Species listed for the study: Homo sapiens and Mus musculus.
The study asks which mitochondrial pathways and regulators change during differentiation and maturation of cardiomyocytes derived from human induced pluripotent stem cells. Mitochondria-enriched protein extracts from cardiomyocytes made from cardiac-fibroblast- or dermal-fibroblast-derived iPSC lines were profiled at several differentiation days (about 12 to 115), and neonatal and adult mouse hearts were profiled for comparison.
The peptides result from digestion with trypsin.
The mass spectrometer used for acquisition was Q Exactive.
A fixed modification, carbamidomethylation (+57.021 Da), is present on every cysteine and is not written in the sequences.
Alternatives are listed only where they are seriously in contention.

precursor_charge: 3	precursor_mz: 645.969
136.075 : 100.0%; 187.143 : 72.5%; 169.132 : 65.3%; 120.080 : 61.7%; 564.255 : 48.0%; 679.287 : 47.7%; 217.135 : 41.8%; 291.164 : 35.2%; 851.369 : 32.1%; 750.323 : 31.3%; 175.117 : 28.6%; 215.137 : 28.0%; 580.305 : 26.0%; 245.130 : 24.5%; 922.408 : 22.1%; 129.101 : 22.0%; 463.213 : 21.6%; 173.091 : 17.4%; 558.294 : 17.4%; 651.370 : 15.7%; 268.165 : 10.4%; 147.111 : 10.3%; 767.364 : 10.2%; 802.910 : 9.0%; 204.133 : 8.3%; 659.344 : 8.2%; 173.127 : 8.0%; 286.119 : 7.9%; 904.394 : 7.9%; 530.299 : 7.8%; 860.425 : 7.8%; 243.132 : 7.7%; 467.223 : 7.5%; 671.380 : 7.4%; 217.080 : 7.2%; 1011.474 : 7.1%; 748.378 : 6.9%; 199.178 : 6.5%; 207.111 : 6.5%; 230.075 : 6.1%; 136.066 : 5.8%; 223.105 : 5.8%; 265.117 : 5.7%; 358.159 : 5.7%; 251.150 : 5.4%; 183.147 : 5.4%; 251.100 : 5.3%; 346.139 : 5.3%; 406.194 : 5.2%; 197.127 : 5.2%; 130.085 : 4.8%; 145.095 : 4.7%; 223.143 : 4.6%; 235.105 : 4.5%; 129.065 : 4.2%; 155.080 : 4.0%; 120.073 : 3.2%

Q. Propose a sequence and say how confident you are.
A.
1. LMATLFSSYATADTGDSGK [near certain]

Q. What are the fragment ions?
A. 147.111 (y1), 204.133 (y2), 291.164 (y3), 406.194 (y4), 463.213 (y5), 564.255 (y6), 679.287 (y7), 750.323 (y8), 851.369 (y9), 922.408 (y10), 245.130 (b2), 530.299 (b5), 129.101 (y1-H2O), 130.085 (y1-NH3), 223.105 (y5-H2O++), 904.394 (y10-H2O), 217.135 (a2), 145.095 (int. AT-CO), 155.080 (int. AT-H2O), 173.091 (int. AT), 187.143 (int. TL-CO), 197.127 (int. TL-H2O), 207.111 (int. FS-CO), 215.137 (int. TL), 217.080 (int. DT), 235.105 (int. FS), 251.100 (int. SY), 120.080 (imm. F), 136.075 (imm. Y)